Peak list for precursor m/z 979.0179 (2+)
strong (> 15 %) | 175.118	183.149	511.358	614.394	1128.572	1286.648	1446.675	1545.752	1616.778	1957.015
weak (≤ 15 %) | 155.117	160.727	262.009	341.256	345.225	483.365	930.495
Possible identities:
#1 KIVAVC[+57.0215]GTGNNGGDGLVAVR [0.90]
Mods: carbamidomethylation on C6
Theoretical neutral mass: 1956.0211 Da
Mass error: +0.1 ppm
Bond coverage: 8 of 19
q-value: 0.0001
Taxon: Nitrososphaera viennensis
Observed mass: 1956.021 Da
Order not fixed by the main ion series: K1-V3, G7-T8, G9-D14, G15-V17, A18-V19
Fragment ions:
175.118 → y1
345.225 → y3
614.394 → y6
1128.572 → y12
1286.648 → y14
1446.675 → y15
1545.752 → y16
1616.778 → y17
341.256 → b3
511.358 → b5
483.365 → a5
1957.015 → parent

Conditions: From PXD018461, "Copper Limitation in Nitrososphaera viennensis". Species of origin: Nitrososphaera viennensis EN76. Recorded for this sample: strain: EN76; material: cells; treatment: copper limitation (TETA chelator); time: 13 days; extract: TRIzol protein extract. The protease used was trypsin. MS/MS acquired on Q Exactive Plus. Where isotope peaks gave a fragment's charge, it was converted to its singly charged m/z.